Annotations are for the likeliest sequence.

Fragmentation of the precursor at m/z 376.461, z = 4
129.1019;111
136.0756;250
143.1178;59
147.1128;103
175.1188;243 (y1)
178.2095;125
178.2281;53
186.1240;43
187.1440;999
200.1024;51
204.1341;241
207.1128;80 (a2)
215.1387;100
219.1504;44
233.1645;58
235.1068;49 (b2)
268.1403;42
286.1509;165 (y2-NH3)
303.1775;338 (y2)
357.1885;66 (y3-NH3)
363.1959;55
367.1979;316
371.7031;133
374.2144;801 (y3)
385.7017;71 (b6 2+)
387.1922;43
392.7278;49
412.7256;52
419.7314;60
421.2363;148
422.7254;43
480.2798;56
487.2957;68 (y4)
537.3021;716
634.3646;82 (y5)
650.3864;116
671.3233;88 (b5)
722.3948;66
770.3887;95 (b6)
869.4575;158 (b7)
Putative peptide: FSGK(gg)HVVFIAQR [very high, 99%]
Calculated mass: 1501.8154 Da
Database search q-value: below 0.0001
Protein match: Small ribosomal subunit protein eS7 (RPS7, P62081)

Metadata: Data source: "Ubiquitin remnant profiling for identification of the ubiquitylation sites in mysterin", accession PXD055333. In terms of species, the sample is from Homo sapiens. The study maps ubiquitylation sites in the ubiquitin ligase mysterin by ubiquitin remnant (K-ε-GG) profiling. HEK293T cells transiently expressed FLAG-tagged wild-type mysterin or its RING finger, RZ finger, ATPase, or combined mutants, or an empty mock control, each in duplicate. Experimental condition: strain: HEK293T; material: cells; genotype: mysterin wild type overexpression; extract: K-ε-GG ubiquitin remnant peptide enrichment. Proteolysis: trypsin. Instrument and fragmentation method: Orbitrap Fusion Lumos, HCD.